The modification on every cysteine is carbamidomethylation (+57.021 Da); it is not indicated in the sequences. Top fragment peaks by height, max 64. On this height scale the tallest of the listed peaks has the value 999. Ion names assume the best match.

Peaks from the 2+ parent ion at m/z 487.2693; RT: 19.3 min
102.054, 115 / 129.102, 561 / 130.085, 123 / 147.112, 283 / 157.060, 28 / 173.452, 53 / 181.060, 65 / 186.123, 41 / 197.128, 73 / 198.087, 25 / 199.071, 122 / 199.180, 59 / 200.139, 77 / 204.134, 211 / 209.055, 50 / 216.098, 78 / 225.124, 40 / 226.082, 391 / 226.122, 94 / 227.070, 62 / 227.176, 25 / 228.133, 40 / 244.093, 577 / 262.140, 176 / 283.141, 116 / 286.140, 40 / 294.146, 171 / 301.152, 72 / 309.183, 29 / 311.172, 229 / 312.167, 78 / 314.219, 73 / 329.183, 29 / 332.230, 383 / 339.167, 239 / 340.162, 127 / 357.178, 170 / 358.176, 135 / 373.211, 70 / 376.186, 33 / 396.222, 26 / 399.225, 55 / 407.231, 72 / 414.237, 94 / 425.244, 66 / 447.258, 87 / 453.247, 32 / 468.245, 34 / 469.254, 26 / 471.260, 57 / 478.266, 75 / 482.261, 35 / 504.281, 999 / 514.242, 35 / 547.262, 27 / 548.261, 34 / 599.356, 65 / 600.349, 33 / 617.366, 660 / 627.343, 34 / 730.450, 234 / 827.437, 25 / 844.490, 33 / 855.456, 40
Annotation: [(102.054, "a1"), (129.102, "y1-H2O"), (130.085, "y1-NH3"), (147.112, "y1"), (186.123, "y2-H2O"), (199.180, "int(LL-CO)"), (200.139, "int(NL-CO)"), (204.134, "y2"), (216.098, "a2"), (226.082, "b2-H2O"), (227.070, "b2-NH3"), (227.176, "int(LL)"), (228.133, "int(NL)"), (244.093, "b2"), (286.140, "int(LGD)"), (301.152, "int(GDK)"), (309.183, "y6(2+)"), (314.219, "y3-H2O"), (329.183, "a3"), (332.230, "y3"), (339.167, "b3-H2O"), (357.178, "b3"), (358.176, "int(GDKG)"), (399.225, "int(LLGD)"), (414.237, "y8-NH3(2+)"), (447.258, "y4"), (478.266, "precursor-H2O(2+)"), (504.281, "y5"), (599.356, "y6-H2O"), (617.366, "y6"), (730.450, "y7"), (827.437, "b8"), (844.490, "y8")]
Best match: ENLLGDKGK
Match probability: 0.99
Modifications: none; Molecular formula: C41H72N12O15; Monoisotopic mass: 972.5240 Da; Error: +0.0 ppm; Bond coverage: 8 of 8; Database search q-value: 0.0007; Protein: Acyl-CoA dehydrogenase, C-terminal domain protein (bcd2, D5RDU9); Observed mass: 972.524 Da

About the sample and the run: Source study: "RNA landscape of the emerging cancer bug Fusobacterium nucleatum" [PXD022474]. Sample from Fusobacterium nucleatum subsp. nucleatum ATCC 23726. Sample details: strain: ATCC 23726. Digestion enzyme: trypsin. The instrument in this experiment was Orbitrap Fusion; ions were fragmented by HCD.